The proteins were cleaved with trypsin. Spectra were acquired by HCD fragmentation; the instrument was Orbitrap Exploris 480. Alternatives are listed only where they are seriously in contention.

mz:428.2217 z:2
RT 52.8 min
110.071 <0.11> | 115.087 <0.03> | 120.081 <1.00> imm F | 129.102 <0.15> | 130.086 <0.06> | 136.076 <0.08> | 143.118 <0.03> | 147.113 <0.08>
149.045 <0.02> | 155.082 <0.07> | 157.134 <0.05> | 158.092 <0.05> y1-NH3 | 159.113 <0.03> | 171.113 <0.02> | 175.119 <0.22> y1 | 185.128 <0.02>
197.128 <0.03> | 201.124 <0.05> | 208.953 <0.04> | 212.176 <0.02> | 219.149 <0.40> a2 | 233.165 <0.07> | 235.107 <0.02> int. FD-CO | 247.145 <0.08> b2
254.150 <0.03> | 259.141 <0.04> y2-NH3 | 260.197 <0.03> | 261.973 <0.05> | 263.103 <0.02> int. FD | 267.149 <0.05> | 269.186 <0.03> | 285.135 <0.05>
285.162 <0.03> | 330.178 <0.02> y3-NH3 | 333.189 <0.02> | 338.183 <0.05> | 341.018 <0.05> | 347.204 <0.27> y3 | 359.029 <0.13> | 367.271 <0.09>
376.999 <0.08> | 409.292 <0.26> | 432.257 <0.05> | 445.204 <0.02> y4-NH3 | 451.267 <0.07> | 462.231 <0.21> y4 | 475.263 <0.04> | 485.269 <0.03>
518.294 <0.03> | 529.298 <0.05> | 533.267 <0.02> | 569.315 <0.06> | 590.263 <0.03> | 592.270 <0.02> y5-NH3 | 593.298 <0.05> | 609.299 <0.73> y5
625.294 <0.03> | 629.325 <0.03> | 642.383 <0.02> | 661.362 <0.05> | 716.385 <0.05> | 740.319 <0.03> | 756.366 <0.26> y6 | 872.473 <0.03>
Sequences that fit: {"VFFDATR": 0.99}
Modified residues: none; Formula: C40H58N10O11; Matched intensity: 57%; Bonds covered: 5 of 6; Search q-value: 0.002; Order taken from the database: A5-T6